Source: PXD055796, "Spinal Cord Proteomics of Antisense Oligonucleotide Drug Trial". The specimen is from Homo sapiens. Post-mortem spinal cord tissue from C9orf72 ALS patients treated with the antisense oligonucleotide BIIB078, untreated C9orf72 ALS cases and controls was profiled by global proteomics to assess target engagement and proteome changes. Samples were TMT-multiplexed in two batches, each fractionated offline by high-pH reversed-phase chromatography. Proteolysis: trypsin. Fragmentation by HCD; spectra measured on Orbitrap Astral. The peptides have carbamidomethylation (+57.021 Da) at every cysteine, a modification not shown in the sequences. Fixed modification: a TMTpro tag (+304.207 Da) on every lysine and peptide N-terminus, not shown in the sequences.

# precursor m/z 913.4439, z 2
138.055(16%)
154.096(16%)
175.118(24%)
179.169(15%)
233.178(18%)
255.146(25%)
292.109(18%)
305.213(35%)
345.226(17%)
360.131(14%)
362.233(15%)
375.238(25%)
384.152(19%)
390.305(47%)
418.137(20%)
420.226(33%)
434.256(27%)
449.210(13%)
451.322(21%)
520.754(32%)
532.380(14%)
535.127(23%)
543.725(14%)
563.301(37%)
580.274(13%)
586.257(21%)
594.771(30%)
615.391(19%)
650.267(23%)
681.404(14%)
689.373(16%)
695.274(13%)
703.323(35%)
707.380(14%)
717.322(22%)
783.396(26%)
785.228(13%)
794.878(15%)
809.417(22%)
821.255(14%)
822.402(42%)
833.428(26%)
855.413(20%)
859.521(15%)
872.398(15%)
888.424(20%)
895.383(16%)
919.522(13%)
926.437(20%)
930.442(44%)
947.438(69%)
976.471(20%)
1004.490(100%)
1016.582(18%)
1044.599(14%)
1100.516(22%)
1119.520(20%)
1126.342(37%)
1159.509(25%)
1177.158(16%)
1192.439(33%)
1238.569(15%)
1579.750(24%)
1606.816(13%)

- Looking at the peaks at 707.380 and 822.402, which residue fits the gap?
  That is a gap of 115.022, so it matches asparagine (N) with deamidation (residue mass 115.027).

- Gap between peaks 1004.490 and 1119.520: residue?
  A gap of 115.030 fits asparagine (N) with deamidation, residue mass 115.027.

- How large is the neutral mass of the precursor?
  Applying (m/z − 1.00728) × 2 yields 1824.873 Da.

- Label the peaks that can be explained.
  175.12 y1, 375.24 y3, 833.43 y7, 1004.49 y9, 1119.52 y10, 707.38 b3, 822.40 b4, 1238.57 b8, 930.44 y8-17, 689.37 b3-18, 390.31 a1, 418.14 internal N[Deamidated]GNM, 305.21 tag ion

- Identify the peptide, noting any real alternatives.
  LCEN[Deamidated]GNMNNVVTR (confidence 99%)

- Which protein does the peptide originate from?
  Ubiquitin carboxyl-terminal hydrolase 15 (USP15, Q9Y4E8), residues 138 to 150.

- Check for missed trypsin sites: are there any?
  None present.

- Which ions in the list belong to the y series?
  y1, y3, y7, y9 and y10.